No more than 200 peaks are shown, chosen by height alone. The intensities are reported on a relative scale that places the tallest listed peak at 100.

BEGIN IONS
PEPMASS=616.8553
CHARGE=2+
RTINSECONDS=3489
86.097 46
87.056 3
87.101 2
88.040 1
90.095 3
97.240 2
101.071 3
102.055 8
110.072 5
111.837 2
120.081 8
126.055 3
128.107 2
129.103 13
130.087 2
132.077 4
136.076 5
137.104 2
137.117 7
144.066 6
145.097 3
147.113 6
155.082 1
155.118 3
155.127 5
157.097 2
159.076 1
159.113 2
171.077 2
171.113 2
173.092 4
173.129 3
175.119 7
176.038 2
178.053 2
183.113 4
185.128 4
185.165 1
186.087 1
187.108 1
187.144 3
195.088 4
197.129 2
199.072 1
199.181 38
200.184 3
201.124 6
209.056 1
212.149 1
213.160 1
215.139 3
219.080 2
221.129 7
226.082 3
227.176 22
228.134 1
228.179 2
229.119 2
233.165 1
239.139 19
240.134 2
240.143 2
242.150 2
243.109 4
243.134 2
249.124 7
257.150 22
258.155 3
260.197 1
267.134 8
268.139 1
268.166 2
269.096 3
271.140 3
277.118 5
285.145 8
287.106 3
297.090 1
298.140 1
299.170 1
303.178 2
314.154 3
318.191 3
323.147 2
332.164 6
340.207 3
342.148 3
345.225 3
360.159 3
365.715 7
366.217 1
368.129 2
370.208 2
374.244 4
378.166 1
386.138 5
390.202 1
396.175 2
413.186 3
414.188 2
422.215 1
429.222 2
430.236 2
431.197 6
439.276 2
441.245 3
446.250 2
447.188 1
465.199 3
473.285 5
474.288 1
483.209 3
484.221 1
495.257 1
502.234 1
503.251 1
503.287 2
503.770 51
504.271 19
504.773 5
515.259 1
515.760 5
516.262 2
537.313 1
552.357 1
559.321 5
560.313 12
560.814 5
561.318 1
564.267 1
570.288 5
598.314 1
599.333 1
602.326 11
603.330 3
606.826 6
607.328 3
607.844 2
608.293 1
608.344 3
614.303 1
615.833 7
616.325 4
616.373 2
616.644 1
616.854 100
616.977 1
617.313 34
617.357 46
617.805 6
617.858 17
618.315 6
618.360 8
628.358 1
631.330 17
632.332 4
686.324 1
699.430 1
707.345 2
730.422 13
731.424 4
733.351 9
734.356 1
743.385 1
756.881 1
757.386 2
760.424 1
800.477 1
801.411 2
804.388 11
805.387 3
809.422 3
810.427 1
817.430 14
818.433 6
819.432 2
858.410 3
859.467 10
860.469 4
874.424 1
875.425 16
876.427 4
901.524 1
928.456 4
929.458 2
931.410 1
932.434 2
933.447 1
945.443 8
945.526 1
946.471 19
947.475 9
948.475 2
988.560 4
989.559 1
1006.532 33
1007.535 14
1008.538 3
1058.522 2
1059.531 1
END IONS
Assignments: y1 at 175.119 | y3 at 345.225 | y4 at 473.285 | y5 at 602.326 | y6 at 730.422 | y6^2+ at 365.715 | y7 at 859.467 | y7^2+ at 430.236 | y8 at 1006.532 | y8^2+ at 503.770 | y9^2+ at 560.313 | b2 at 227.176 | b3 at 374.244 | b4 at 503.287 | b6 at 760.424 | y8-NH3^2+ at 495.257 | a2 at 199.181 | precursor-H2O^2+ at 607.844 | precursor-NH3^2+ at 608.344 | precursor^2+ at 616.854 | int(GL) at 171.113 | int(QG) at 186.087 | int(FE-CO) at 249.124 | int(FE) at 277.118 | int(QGL) at 299.170 | int(IFE) at 390.202 | immonium L/I at 86.097 | immonium Q at 101.071 | immonium E at 102.055 | immonium F at 120.081 | immonium L/I isotope at 87.101 | a2 isotope at 200.184 | b2 isotope at 228.179 | y6^2+ isotope at 366.217 | y4 isotope at 474.288 | y8^2+ isotope at 504.271 | y8^2+ 2nd isotope at 504.773 | y9^2+ isotope at 560.814 | y9^2+ 2nd isotope at 561.318 | y5 isotope at 603.330 | precursor^2+ isotope at 617.357 | precursor^2+ 2nd isotope at 617.858 | precursor^2+ 3rd isotope at 618.360 | y6 isotope at 731.424 | y7 isotope at 860.469 | y8 isotope at 1007.535 | y8 2nd isotope at 1008.538
Suggested sequence: LIFEKEQGLR - 0.99
Formula: C56H93N15O16; Matched intensity: 49%; Backbone bonds with an ion: 8 of 9; Precursor neutral mass: 1231.696 Da

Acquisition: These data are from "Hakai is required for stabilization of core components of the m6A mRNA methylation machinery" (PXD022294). The specimen is from Drosophila melanogaster. Conditions of this sample: strain: S2R+; material: cells; silac mix: Hakai knockdown (heavy) vs lacZ control knockdown (light), forward. Protein cleavage by trypsin. Fragment spectra were generated by HCD and measured on Q Exactive Plus.